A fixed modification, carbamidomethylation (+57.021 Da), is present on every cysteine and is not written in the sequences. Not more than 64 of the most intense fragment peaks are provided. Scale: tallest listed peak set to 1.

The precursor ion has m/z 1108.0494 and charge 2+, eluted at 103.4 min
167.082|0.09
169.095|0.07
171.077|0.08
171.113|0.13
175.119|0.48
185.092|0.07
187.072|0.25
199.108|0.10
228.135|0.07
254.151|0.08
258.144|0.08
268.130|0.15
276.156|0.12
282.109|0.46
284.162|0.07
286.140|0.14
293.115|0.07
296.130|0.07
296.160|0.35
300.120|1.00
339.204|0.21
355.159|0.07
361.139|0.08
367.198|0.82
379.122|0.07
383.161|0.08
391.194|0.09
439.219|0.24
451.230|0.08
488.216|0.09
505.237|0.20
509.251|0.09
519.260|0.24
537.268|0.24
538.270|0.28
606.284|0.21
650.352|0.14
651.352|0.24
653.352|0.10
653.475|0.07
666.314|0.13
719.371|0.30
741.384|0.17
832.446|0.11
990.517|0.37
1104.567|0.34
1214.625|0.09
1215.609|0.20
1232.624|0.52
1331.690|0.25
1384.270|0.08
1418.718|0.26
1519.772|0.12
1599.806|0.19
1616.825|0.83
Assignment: EGLPSDPTSVQNGTILTNSER
P(correct): 0.99
Chemical formula: C91H151N27O37
Mass error: +3.5 ppm
Intensity explained: 58%
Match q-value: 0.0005
Observed mass: 2214.084 Da
Order taken from the database: E1-G2, L3-D6, G13-T14, S19-E20
Fragment assignments: 167.082 [int. PS-18], 171.113 [int. GL], 175.119 [y1], 185.092 [int. PS], 187.072 [b2], 199.108 [int. PT], 228.135 [int. VQ], 268.130 [int. PTS-18], 282.109 [int. PSD-18], 286.140 [int. PTS], 300.120 [int. PSD], 391.194 [y3], 505.237 [y4], 606.284 [y5], 719.371 [y6], 832.446 [y7], 990.517 [y9], 1104.567 [y10], 1232.624 [y11], 1331.690 [y12], 1418.718 [y13], 1519.772 [y14], 1599.806 [y15-17], 1616.825 [y15]

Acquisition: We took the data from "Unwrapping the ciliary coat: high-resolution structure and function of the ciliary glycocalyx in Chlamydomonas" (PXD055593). The sample derives from Chlamydomonas reinhardtii. The peptides result from digestion with trypsin. Mass spectrometer Q Exactive HF, fragmentation HCD.